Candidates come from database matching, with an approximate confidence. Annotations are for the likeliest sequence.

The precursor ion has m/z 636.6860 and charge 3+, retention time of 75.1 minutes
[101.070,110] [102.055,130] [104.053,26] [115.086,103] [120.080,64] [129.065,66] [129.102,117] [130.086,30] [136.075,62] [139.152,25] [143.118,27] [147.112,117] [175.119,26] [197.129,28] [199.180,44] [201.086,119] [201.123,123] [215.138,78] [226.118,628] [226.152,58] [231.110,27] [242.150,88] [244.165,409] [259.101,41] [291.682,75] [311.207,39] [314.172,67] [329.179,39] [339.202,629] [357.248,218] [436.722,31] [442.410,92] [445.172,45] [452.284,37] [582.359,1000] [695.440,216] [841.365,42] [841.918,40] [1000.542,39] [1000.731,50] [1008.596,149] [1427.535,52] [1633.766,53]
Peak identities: 101.070 (a2), 102.055 (Imm-E), 129.065 (b2), 129.102 (y1-H2O), 130.086 (y1-NH3), 147.112 (y1), 197.129 (internal-TL-H2O), 201.086 (internal-AE), 201.123 (internal-IS), 215.138 (internal-TL), 226.118 (internal-PQ), 226.152 (y2-H2O), 242.150 (b3), 244.165 (y2), 259.101 (internal-SGN), 291.682 (y5²⁺), 314.172 (internal-LAE), 329.179 (b4), 339.202 (internal-LPQ), 357.248 (y3), 452.284 (internal-LLPQ), 582.359 (y5), 695.440 (y6), 1008.596 (y9)
Sequence: GAISGNADTLAELLPQLPK, probability 0.99
Modifications: none | Mass error: -0.1 ppm | Explained intensity: 84% | Bonds covered: 9 of 18 | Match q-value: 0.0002 | Source protein: Rhodanese domain-containing protein (HMPREF9195_00704, A0AA87TFB9) | Position in protein: 183-201 | Residues the ladder does not order: G1-A2, G5-L10, A11-L13, P15-Q16

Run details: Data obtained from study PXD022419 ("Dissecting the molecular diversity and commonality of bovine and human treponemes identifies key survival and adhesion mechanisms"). Sample conditions: material: cell pellet. Digestion was done with trypsin. The experiment used Q Exactive as its mass spectrometer.